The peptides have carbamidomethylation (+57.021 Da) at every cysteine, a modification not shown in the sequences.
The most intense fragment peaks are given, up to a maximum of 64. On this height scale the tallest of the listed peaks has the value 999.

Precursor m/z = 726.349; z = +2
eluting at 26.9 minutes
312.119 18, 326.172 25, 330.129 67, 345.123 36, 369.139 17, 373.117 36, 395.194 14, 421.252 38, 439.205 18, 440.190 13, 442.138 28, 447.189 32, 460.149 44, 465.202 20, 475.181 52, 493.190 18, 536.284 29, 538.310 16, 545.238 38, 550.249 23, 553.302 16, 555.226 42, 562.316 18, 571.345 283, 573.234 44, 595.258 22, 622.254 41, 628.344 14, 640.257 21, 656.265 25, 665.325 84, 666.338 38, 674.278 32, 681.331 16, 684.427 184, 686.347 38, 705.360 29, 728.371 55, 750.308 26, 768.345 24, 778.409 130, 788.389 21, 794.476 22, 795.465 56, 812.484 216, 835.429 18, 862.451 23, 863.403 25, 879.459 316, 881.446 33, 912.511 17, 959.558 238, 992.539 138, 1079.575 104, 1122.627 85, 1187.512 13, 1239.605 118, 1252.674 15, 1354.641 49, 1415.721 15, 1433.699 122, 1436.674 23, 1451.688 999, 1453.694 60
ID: PDCSLTLEDFVR
Certainty: 0.99
Molecular formula: C62H98N16O22S
Backbone bonds with an ion: 9 of 11
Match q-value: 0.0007
Protein's organism: Mus musculus
Specificity: one end was not made by the enzyme
Order not shown by the fragments: F10-R12
Labelled peaks:
mz,ion
1451.688,precursor
879.459,y7
992.539,y8
778.409,y6
1239.605,y10
1079.575,y9
665.325,y5
1354.641,y11
460.149,b4
573.234,b5
555.226,b5-H2O
421.252,y3
545.238,a5
373.117,b3
345.123,a3
674.278,b6
536.284,y4
442.138,b4-H2O
656.265,b6-H2O

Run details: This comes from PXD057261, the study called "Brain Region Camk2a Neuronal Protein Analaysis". organism=Mus musculus. Sample conditions: extract: BONCAT-labelled protein enrichment (DBCO beads). Digestion was done with trypsin. Run on timsTOF Pro.